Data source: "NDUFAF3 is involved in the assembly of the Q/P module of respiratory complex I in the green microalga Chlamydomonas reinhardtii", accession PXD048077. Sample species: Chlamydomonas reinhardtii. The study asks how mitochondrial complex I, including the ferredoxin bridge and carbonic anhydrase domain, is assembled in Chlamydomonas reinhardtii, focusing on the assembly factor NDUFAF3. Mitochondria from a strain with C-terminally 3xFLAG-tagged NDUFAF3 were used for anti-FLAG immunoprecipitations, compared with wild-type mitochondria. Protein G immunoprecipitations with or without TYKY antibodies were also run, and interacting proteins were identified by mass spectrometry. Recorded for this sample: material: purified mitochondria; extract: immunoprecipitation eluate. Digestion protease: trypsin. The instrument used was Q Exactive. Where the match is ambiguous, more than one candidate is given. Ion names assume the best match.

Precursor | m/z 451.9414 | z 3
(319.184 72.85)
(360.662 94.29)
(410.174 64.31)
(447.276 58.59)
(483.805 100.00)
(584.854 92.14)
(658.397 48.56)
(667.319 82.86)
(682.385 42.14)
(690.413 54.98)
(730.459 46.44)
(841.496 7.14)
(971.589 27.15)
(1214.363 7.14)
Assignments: 730.459 -> y7, 971.589 -> y9
Rank 1: VSPVLQGLVKEGK (prob. 0.60)